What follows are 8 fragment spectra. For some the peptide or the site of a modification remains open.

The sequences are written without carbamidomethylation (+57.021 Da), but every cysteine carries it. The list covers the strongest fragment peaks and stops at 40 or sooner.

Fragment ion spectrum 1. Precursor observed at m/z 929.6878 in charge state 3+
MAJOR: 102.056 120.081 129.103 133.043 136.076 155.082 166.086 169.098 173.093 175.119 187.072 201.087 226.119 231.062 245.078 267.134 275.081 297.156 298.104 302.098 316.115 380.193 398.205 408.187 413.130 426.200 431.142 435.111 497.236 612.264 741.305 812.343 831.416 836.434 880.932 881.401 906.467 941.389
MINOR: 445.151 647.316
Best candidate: ATPGAAEADEAEADDEEGEDLCNCTF
How sure: uncertain
Competing matches: -
Peak assignments: 102.06 -> Imm-E | 120.08 -> Imm-F | 133.04 -> Imm-C(cam) | 155.08 -> b2-H2O | 166.09 -> y1 | 173.09 -> b2 | 226.12 -> internal PGA | 267.13 -> y2 | 297.16 -> internal PGAA | 298.10 -> internal EAD-H2O | 302.10 -> internal ADD | 316.12 -> internal EAD | 380.19 -> b5-H2O | 398.21 -> b5 | 426.20 -> internal PGAAE | 431.14 -> internal EADD | 435.11 -> internal CNC | 497.24 -> internal PGAAEA

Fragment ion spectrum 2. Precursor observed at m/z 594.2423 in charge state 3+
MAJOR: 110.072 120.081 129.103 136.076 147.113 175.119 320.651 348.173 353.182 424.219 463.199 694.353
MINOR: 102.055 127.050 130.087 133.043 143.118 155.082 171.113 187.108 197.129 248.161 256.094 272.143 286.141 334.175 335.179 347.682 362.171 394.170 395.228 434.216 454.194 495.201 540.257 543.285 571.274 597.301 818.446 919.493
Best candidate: RYGGHS(+79.97)M(+15.99)SDPGTTYR
How sure: favoured
Competing matches: RYGGHSM(+15.99)S(+79.97)DPGTTYR (outside chance)
Peak assignments (best match): 110.07 -> Imm-H | 136.08 -> Imm-Y | 175.12 -> y1 | 286.14 -> b5++ | 320.65 -> b6-H3PO4++ | 347.68 -> y6++ | 394.17 -> b7-H3PO4++ | 434.22 -> b4 | 495.20 -> b9-H3PO4++ | 571.27 -> b5 | 597.30 -> y5 | 694.35 -> y6

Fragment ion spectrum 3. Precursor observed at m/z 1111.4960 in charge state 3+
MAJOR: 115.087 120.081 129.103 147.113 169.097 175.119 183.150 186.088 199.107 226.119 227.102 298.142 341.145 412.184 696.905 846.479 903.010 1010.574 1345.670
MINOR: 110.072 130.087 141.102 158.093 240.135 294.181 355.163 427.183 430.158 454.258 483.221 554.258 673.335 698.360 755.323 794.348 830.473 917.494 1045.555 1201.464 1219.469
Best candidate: ETAQSHS(+79.97)APTEPQDAAAAAAPAADDGLDLSLMK isolated at M+2
How sure: outside chance
Competing matches: ET(+79.97)AQSHSAPTEPQDAAAAAAPAADDGLDLSLMK isolated at M+2 (outside chance); ETAQS(+79.97)HSAPTEPQDAAAAAAPAADDGLDLSLMK isolated at M+2 (outside chance); ET(+79.97)AQSHSAPTEPQ(+0.98)DAAAAAAPAADDGLDLSLMK isolated at M+1 (outside chance)
Peak assignments (best match): 110.07 -> Imm-H | 129.10 -> y1-H2O | 130.09 -> y1-NH3 | 147.11 -> y1 | 412.18 -> b4-H2O | 673.34 -> y13++ | 794.35 -> b8-H3PO4 | 1201.46 -> b11-H2O | 1219.47 -> b11 | 1345.67 -> y13

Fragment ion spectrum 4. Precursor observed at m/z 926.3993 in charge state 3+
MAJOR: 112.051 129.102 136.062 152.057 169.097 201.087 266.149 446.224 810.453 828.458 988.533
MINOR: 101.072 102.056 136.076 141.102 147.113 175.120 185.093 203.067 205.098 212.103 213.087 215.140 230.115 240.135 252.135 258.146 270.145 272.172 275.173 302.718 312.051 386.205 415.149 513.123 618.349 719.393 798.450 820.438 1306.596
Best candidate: SDS(+79.97)NLSSSGDAGAAEETQPATTTLEQK isolated at M+2
How sure: outside chance
Competing matches: SDSNLS(+79.97)SSGDAGAAEETQPATTTLEQK isolated at M+2 (outside chance); SDSNLSSSGDAGAAEET(+79.97)QPATTTLEQK isolated at M+2 (outside chance); SDSNLSS(+79.97)SGDAGAAEETQPATTTLEQK isolated at M+2 (outside chance)
Peak assignments (best match): 101.07 -> Imm-Q | 102.06 -> Imm-E | 129.10 -> y1-H2O | 147.11 -> y1 | 203.07 -> b2 | 258.15 -> y2-NH3 | 275.17 -> y2 | 386.21 -> y3-H2O | 618.35 -> y5 | 719.39 -> y6 | 820.44 -> y7 | 988.53 -> y9

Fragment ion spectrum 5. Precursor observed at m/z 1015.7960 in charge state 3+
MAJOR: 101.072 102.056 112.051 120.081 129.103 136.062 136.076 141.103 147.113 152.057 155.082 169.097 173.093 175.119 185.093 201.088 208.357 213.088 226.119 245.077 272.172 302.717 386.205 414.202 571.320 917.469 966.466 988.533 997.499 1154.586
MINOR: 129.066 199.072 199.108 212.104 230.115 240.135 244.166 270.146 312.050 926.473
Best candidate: LRSDSNLS(+79.97)SSGDAGAAEETQPATTTLEQK isolated at M+1
How sure: outside chance
Competing matches: LRSDS(+79.97)NLSSSGDAGAAEETQPATTTLEQK isolated at M+1 (outside chance); LRS(+79.97)DSNLSSSGDAGAAEETQPATTTLEQK isolated at M+1 (outside chance); LRSDSNLSS(+79.97)SGDAGAAEETQPATTTLEQK isolated at M+1 (outside chance)
Peak assignments (best match): 101.07 -> Imm-Q | 102.06 -> Imm-E | 129.10 -> y1-H2O | 147.11 -> y1 | 386.21 -> y3-H2O | 988.53 -> y9

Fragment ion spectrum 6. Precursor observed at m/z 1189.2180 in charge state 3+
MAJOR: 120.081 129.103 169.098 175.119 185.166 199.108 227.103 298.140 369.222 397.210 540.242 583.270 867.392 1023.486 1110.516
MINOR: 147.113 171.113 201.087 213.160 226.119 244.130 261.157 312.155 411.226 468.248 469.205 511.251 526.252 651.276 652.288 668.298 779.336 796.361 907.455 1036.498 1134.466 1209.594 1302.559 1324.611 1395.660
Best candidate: QQQQQQQQQQHQHPYYMQHQQLPPRS(+79.97)R isolated at M+2
How sure: outside chance
Competing matches: QQQQQQQQQQHQHPYY(+79.97)MQHQQLPPRSR isolated at M+2 (outside chance); QQQQQQQQQQHQHPY(+79.97)YMQHQQLPPRSR isolated at M+2 (outside chance)
Peak assignments (best match): 175.12 -> y1 | 298.14 -> y4++

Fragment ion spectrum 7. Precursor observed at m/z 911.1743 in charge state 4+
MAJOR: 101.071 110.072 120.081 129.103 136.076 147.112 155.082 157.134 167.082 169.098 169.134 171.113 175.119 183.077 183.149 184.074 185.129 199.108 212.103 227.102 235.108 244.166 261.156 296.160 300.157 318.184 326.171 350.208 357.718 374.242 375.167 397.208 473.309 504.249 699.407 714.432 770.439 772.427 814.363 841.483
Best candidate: IADFGLSNIM(+15.99)TDGNFLKTSCGS(+79.97)PNYAAPEVIGGK isolated at M+1
How sure: outside chance
Competing matches: IADFGLS(+79.97)NIM(+15.99)TDGNFLKTSCGSPNYAAPEVIGGK isolated at M+1 (outside chance); IADFGLSNIM(+15.99)T(+79.97)DGNFLKTSCGSPNYAAPEVIGGK isolated at M+1 (outside chance); IADFGLSNIM(+15.99)TDGNFLKTS(+79.97)CGSPNYAAPEVIGGK isolated at M+1 (outside chance)
Peak assignments (best match): 120.08 -> Imm-F | 129.10 -> y1-H2O | 136.08 -> Imm-Y | 147.11 -> y1 | 157.13 -> a2 | 169.10 -> internal AP | 171.11 -> internal GL | 185.13 -> b2 | 199.11 -> internal PE-CO | 212.10 -> internal PN | 227.10 -> internal PE | 235.11 -> internal YA | 261.16 -> y3 | 300.16 -> b3 | 318.18 -> internal FGL | 326.17 -> internal PEV | 350.21 -> y7++ | 374.24 -> y4 | 375.17 -> internal PNY | 397.21 -> internal APEV | 473.31 -> y5 | 504.25 -> b5 | 699.41 -> y7 | 770.44 -> y8 | 841.48 -> y9

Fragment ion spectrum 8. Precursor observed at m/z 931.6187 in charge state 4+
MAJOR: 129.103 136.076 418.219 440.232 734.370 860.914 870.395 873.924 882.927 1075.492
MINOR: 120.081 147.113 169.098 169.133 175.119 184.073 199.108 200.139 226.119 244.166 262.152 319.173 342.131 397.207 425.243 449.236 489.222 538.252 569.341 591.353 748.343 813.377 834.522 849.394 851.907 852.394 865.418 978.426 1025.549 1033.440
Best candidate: RGEYGQGS(+79.97)SNYGSEDRDNEYGSSNYGSSNQSYK isolated at M+1
How sure: outside chance
Competing matches: RGEYGQGSS(+79.97)NYGSEDRDNEYGSSNYGSSNQSYK isolated at M+1 (outside chance); RGEYGQGSSNYGS(+79.97)EDRDNEYGSSNYGSSNQSYK isolated at M+1 (outside chance); RGEYGQGSSNYGSEDRDNEYGS(+79.97)SNYGSSNQSYK isolated at M+1 (outside chance)
Peak assignments (best match): 129.10 -> y1-H2O | 136.08 -> Imm-Y | 147.11 -> y1 | 199.11 -> y3++ | 397.21 -> y3 | 748.34 -> b7 | 813.38 -> y7 | 852.39 -> y8-H2O | 870.40 -> y8

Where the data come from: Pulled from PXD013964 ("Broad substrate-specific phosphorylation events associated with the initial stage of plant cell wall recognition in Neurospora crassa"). The sample comes from Neurospora crassa. Digestion of the proteins employed trypsin. Acquisition was done on Q Exactive.